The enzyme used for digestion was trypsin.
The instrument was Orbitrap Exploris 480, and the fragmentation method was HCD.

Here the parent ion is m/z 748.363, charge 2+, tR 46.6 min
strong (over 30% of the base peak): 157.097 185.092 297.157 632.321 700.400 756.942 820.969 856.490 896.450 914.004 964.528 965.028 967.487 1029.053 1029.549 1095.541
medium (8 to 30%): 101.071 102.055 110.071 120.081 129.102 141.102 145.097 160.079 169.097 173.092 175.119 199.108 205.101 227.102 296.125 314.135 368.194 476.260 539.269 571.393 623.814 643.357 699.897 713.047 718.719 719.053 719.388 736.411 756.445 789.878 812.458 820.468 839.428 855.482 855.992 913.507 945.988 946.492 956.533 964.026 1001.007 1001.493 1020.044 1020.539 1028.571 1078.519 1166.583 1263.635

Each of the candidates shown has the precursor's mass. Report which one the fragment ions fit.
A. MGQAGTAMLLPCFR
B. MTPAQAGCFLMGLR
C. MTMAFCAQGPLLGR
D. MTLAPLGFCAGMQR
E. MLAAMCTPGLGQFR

Which one? B, MTPAQAGCFLMGLR. Matched b and y ions per candidate: 1 for A, 10 for B, 3 for C, 3 for D and 1 for E.

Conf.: 99%
Labelled peaks: 101.071 immonium Q | 120.081 immonium F | 175.119 y1 | 205.101 a2 | 297.157 int(PAQ) | 368.194 int(PAQA) | 476.260 y4 | 623.814 y12-NH3^2 | 632.321 y12^2 | 719.388 y6-NH3 | 736.411 y6 | 839.428 y7 | 896.450 y8 | 967.487 y9 | 1078.519 y10-NH3 | 1095.541 y10 | 1166.583 y11 | 1263.635 y12